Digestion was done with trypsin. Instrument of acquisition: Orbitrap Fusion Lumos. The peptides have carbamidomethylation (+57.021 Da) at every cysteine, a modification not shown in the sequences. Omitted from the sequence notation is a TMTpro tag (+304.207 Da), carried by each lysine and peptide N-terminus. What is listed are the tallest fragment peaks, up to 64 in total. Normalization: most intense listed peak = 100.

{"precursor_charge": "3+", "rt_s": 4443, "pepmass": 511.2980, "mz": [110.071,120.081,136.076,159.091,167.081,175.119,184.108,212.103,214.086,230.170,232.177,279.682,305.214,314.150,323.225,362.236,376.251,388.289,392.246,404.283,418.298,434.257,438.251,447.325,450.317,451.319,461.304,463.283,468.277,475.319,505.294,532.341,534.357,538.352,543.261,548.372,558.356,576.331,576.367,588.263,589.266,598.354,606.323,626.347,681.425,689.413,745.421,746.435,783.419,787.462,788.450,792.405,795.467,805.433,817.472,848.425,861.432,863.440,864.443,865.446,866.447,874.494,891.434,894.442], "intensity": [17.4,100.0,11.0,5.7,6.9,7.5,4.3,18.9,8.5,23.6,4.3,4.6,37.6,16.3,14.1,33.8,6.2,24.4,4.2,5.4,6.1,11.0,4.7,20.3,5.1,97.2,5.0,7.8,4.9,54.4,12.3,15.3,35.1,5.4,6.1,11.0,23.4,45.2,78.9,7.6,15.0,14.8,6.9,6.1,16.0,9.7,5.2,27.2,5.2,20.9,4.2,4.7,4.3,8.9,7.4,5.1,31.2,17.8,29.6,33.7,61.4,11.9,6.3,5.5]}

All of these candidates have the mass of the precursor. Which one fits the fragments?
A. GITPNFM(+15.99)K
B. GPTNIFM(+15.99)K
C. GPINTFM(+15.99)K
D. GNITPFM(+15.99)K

Answer A: GITPNFM(+15.99)K. A count of matched b and y ions gives 7 for A, 5 for B, 5 for C and 5 for D.

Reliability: secure, 99%
Peak labels: imm F = 120.08 | y1 = 451.32 | b3 = 576.37 | b2 = 475.32 | intact tag = 305.21 | y2-CH4SO = 534.36 | b1 = 362.24 | b3-H2O = 558.36 | b5 = 787.46 | a2 = 447.33 | internal PN = 212.10 | y3-CH4SO = 681.43 | y2 = 598.35 | prec-H2O+++ = 505.29 | a3 = 548.37 | y3 = 745.42 | internal PN-CO = 184.11 | y4-CH4SO = 795.47